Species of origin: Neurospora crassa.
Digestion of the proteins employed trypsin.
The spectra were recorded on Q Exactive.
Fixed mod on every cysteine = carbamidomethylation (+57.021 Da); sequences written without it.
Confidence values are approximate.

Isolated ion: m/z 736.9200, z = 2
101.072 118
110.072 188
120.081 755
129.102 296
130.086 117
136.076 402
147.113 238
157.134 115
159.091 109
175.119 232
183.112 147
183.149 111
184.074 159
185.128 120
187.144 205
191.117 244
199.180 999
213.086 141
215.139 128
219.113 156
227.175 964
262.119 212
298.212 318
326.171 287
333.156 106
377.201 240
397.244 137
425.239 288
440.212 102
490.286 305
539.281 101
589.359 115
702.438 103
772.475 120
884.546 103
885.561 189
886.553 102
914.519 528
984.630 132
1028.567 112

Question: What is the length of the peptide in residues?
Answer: The peptide has 13 residues.

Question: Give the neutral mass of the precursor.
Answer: 1471.825 Da, from (m/z − 1.00728) × 2.

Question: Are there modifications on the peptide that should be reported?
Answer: No.

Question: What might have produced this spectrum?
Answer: ILAFNPDLVITEK
ID confidence: firm
Other candidates: none close

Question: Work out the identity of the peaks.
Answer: 120.081 = Imm-F | 129.102 = y1-H2O | 130.086 = y1-NH3 | 147.113 = y1 | 157.134 = int LA-CO | 185.128 = int LA | 187.144 = int IT-CO | 191.117 = int AF-CO | 199.180 = a2 | 213.086 = int PD | 215.139 = int IT | 219.113 = int AF | 227.175 = b2 | 262.119 = int FN | 298.212 = b3 | 326.171 = int PDL | 333.156 = int AFN | 377.201 = y3 | 425.239 = int PDLV | 440.212 = int NPDL | 490.286 = y4 | 589.359 = y5 | 702.438 = y6 | 914.519 = y8 | 1028.567 = y9

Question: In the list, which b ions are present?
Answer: b2 and b3.

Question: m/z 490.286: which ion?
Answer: m/z 490.286 is assigned as y4, that is, the last 4 residues (ITEK), charge 1+.

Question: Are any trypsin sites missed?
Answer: No missed cleavages.

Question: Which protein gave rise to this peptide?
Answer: T-complex protein 1 subunit gamma (NCU01843, F5HG81), residues 282 to 294.